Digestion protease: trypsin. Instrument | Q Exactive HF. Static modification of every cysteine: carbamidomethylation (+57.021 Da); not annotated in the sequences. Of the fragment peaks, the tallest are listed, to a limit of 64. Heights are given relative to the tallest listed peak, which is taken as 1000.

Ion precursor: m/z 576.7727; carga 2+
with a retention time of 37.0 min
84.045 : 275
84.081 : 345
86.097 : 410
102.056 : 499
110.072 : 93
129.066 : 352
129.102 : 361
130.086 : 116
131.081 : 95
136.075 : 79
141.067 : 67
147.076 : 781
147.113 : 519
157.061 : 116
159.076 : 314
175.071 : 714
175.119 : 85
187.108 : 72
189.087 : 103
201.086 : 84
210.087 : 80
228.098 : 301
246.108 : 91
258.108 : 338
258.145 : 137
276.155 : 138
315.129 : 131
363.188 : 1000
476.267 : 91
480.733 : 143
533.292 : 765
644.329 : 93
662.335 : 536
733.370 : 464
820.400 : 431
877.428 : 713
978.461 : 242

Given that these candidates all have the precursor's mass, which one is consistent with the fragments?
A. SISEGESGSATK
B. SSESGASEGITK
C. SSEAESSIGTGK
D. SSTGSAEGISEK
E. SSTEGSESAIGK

SSTGSAEGISEK, labeled D.

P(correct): 0.99
Annotated peaks:
| m/z | ion |
|---|---|
| 363.188 | y(3) |
| 147.076 | a(2) |
| 533.292 | y(5) |
| 175.071 | b(2) |
| 877.428 | y(9) |
| 662.335 | y(6) |
| 147.113 | y(1) |
| 102.056 | imm(E) |
| 733.370 | y(7) |
| 820.400 | y(8) |
| 86.097 | imm(L/I) |
| 129.102 | y(1)-H2O |
| 84.081 | imm(K-NH3) |
| 258.108 | b(3)-H2O |
| 159.076 | int(TG) |
| 228.098 | int(STG-H2O) |
| 84.045 | imm(E-H2O) |
| 978.461 | y(10) |
| 480.733 | y(10)-H2O++ |
| 276.155 | y(2) |
| 258.145 | y(2)-H2O |
| 315.129 | b(4)-H2O |
| 130.086 | y(1)-NH3 |
| 157.061 | b(2)-H2O |
| 189.087 | int(ST) |
| 131.081 | int(TG-CO) |
| 644.329 | y(6)-H2O |
| 246.108 | int(STG) |
| 476.267 | y(4) |
| 201.086 | int(AE) |
| 141.067 | int(TG-H2O) |